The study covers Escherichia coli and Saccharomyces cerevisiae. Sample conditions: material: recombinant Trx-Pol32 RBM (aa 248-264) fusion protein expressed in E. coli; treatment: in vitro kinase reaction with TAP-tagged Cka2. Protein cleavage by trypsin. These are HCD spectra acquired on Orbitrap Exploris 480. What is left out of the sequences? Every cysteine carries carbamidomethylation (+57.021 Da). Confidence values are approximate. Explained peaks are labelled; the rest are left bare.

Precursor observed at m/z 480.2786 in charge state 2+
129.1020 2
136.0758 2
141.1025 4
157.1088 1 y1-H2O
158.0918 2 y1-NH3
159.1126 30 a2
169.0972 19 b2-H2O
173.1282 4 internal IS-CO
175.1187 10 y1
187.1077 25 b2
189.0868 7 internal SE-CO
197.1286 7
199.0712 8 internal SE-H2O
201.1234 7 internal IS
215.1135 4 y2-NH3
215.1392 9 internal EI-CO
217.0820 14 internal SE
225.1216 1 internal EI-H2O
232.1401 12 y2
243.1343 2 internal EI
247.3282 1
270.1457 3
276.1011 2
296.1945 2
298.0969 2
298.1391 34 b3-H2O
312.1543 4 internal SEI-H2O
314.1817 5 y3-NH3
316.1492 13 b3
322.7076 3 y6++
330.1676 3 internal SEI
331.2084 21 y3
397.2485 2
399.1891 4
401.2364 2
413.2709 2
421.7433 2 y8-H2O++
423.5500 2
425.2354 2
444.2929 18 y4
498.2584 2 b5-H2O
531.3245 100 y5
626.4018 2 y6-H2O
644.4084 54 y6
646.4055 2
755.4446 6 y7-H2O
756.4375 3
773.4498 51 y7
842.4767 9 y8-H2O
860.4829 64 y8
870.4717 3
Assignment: VSEISIVGR 99%
Modifications: none; Chemical formula: C41H74N12O14; Theoretical neutral mass: 958.5447 Da; Organism: Escherichia coli; Observed mass: 958.543 Da